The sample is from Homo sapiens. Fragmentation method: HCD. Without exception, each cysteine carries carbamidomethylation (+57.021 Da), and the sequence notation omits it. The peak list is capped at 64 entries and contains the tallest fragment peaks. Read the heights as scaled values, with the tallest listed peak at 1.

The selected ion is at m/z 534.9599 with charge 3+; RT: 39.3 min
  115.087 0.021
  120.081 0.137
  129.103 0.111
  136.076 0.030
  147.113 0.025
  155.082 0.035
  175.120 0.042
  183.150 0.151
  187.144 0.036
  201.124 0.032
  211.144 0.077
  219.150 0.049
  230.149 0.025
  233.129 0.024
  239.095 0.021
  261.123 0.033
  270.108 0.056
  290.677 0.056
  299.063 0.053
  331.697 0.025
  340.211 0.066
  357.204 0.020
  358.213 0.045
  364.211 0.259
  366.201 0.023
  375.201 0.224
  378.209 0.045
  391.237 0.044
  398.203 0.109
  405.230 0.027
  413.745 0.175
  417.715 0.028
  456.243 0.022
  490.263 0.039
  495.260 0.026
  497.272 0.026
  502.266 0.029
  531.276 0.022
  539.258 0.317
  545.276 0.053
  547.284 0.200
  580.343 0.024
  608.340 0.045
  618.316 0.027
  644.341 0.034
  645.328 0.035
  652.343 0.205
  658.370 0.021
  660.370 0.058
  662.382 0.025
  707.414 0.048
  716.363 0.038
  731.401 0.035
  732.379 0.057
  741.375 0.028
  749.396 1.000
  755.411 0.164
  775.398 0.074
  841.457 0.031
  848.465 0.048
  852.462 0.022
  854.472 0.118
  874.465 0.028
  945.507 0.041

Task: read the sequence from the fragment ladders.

The precursor appears at m/z 534.9599 with charge 3+; its neutral mass is 1601.858 Da.

In the y series, reading runs from the C-terminus and begins at water plus a proton (19.018):
y1 175.120: +156.102 = R
y ion 539.258: +364.138 = a gap that this step does not resolve
y ion 652.343: +113.085 = L/I
y ion 749.396: +97.053 = P
y ion 848.465: +99.069 = V
From the last y ion up to MH+: 754.40 = a gap that this step does not resolve

b series, N-terminal end first, starting from the mass of a proton (1.007):
b2 155.082: +154.075 = possibly G + P
b3 270.108: +115.026 = D
b4 398.203: +128.095 = K
b5 495.260: +97.057 = P
b6 608.340: +113.080 = L/I
b7 755.411: +147.071 = F
b8 854.472: +99.061 = V

These singly charged ions give only part of the sequence: [154.075 Da]DKPLFVPL[364.138 Da]R. L stands for leucine or isoleucine, which have the same mass.

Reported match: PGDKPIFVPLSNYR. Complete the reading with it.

Gap 154.075 -> PG (154.074)
Gap 364.138 -> SNY (364.138)
Its calculated mass is 1601.857 Da, and the precursor gives 1601.858.

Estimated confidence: very high
Peak labels: imm F at 120.081 | imm Y at 136.076 | b2 at 155.082 | y1 at 175.120 | internal-PI-CO at 183.150 | internal-LS at 201.124 | internal-PI at 211.144 | b3 at 270.108 | internal-PIF at 358.213 | y6-H2O++ at 366.201 | y6++ at 375.201 | b7++ at 378.209 | b4 at 398.203 | b5 at 495.260 | y4 at 539.258 | a6 at 580.343 | b6 at 608.340 | y5 at 652.343 | y6 at 749.396 | b7 at 755.411 | y7 at 848.465 | b8 at 854.472